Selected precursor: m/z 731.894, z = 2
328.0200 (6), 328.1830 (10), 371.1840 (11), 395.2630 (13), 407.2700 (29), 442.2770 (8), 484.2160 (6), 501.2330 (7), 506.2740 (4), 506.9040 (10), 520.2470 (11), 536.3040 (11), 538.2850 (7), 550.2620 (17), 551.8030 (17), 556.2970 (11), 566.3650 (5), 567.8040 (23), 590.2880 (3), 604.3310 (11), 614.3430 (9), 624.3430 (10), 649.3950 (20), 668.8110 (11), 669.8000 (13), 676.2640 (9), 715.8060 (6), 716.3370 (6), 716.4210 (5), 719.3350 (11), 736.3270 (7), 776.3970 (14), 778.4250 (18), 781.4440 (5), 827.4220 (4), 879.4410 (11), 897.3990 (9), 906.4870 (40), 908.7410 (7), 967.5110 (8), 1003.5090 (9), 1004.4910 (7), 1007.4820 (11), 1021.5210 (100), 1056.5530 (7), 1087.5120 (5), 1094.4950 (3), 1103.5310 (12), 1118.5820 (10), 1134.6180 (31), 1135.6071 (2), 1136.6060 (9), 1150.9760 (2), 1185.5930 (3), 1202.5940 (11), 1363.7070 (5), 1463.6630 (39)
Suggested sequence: VDLLN[Deamidated]QEIEFLK as its M+1 isotope
Confidence: fairly high
PTMs: deamidation on N5
Protein: Keratin, type II cytoskeletal 2 epidermal (KRT2, P35908)
Residues: 303-314
Species: Homo sapiens
Measured neutral mass: 1461.773 Da (M+1 peak)
Order taken from the database: V1-D2, L11-K12
Labelled peaks: [(328.1830, "b3"), (407.2700, "y3"), (536.3040, "y4"), (538.2850, "b5-H2O"), (556.2970, "b5"), (567.8040, "y9²⁺"), (624.3430, "y10²⁺"), (649.3950, "y5"), (778.4250, "y6"), (906.4870, "y7"), (1003.5090, "y8-H2O"), (1004.4910, "y8-NH3"), (1021.5210, "y8"), (1134.6180, "y9"), (1202.5940, "b10")]

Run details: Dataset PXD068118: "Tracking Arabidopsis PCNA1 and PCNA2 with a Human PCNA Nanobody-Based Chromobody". Organism of origin: Arabidopsis thaliana. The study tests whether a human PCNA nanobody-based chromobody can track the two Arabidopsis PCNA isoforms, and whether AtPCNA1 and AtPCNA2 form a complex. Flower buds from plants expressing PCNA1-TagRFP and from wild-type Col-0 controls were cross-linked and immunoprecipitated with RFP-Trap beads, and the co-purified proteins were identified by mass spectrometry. Experimental condition: material: flower buds; genotype: pPCNA1-PCNA1-TagRFP expressing; treatment: pull-down with RFP-Trap; extract: formaldehyde cross-linked RFP-Trap immunoprecipitate. The enzyme used for digestion was trypsin. Measurements were performed with timsTOF Pro 2 as the instrument.